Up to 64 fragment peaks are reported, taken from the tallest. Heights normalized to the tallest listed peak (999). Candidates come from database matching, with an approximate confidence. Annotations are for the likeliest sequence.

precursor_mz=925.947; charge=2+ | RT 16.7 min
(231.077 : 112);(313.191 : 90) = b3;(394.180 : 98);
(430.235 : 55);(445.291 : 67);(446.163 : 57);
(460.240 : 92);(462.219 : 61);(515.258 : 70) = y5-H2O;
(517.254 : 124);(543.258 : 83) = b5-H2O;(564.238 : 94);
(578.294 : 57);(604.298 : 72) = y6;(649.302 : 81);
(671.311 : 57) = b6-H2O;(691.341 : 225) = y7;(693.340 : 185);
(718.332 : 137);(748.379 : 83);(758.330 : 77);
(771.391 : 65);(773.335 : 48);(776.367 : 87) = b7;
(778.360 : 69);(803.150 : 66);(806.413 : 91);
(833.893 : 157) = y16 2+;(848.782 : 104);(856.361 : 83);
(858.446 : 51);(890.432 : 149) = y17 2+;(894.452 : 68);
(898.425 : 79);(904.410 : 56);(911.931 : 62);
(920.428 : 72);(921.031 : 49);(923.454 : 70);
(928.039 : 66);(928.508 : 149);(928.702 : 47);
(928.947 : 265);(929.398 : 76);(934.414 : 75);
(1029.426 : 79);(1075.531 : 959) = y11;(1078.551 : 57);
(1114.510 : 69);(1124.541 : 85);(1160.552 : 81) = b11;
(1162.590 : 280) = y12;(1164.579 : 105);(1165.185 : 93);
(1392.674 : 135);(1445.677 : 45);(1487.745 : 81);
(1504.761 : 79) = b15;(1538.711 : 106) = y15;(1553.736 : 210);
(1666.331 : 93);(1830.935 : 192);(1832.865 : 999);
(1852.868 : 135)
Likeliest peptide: AIQM[Oxidation]TQSPSSLSASVGDR, probability 85%
Mods: oxidation on M4
Intensity explained: 31%
Cleavages seen: 8 of 17
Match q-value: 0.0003
Taxon: Homo sapiens
Neutral mass: 1849.879 Da

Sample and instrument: Species: Homo sapiens. Leaflet tissue homogenised in T-PER with protease inhibitors, acetone precipitation, urea, DTT/iodoacetamide, trypsin digestion, C18 ZipTip desalting; nanoUHPLC C18 (Bruker Fifteen column), timsTOF Pro DDA-PASEF, positive mode. The protease here was trypsin.